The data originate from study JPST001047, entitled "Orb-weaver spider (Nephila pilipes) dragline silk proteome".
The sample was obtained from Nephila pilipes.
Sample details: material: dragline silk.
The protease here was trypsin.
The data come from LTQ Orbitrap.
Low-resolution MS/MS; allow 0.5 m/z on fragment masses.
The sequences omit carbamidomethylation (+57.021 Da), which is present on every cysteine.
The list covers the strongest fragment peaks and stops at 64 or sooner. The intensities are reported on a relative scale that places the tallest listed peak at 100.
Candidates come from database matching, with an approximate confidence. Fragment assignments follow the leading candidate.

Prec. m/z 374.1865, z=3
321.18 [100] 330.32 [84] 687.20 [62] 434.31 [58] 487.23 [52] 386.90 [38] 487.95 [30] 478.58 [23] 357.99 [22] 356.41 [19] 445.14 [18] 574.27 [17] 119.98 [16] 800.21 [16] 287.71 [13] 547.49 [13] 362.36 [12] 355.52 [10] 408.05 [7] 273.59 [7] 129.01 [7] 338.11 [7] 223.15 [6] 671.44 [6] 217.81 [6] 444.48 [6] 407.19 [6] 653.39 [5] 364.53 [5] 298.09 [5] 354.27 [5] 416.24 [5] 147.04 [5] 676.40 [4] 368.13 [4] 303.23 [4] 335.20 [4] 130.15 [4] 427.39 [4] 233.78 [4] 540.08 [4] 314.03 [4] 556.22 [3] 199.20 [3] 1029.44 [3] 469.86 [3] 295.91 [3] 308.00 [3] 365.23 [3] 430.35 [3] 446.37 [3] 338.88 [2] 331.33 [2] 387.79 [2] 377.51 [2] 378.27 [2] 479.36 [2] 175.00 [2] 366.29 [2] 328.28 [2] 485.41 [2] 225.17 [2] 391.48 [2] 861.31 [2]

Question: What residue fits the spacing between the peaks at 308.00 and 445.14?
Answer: The two peaks differ by 137.14; this matches histidine (H), residue mass 137.06.

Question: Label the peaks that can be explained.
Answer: {"imm. F": 119.98, "y(1)": 147.04, "y(4)²⁺": 217.81, "b(4)²⁺": 287.71, "y(3)-H2O": 303.23, "b(2)": 308.00, "y(3)": 321.18, "y(7)²⁺": 407.19, "y(4)": 434.31, "b(3)": 445.14, "y(8)²⁺": 487.23, "b(8)²⁺": 487.95, "y(5)": 547.49, "b(4)-H2O": 556.22, "b(4)": 574.27, "y(6)": 676.40, "b(5)": 687.20, "b(6)": 800.21}

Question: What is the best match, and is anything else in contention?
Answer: FCHELISSK
Assignment confidence: 99%
Other possibilities: none found

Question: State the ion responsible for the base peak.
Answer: The ion y(3) gives the peak at m/z 321.18; it corresponds to the last 3 residues (SSK), charge 1+.